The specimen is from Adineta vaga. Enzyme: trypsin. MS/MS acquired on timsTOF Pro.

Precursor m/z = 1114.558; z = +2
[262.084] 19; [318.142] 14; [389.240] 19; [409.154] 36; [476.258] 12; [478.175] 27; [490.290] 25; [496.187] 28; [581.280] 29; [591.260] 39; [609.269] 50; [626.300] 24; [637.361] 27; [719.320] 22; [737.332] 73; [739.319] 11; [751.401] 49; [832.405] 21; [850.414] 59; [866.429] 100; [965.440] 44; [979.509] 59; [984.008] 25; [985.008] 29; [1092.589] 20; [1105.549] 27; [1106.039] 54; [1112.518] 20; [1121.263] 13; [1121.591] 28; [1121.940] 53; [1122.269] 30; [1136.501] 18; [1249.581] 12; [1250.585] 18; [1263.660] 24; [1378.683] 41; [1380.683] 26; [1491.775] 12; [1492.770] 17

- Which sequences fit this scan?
  TC[Carbamidomethyl]FSLQLDGNILDNFTELK [0.99]

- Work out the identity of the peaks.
  866.429 y7, 737.332 b6, 850.414 b7, 979.509 y8, 1106.039 prec-NH3++, 609.269 b5, 751.401 y6, 965.440 b8, 1378.683 y12, 591.260 b5-H2O, 409.154 b3, 581.280 a5, 496.187 b4, 1105.549 prec-H2O++, 637.361 y5, 478.175 b4-H2O, 984.008 y17++, 490.290 y4, 1263.660 y11, 719.320 b6-H2O, 832.405 b7-H2O, 1092.589 y9, 262.084 b2, 389.240 y3, 1250.585 b11 13C, 1136.501 b10, 1492.770 y13 13C, 1491.775 y13, 1249.581 b11

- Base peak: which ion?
  The ion observed at m/z 866.429 is y7. It represents the last 7 residues (DNFTELK), charge 1+.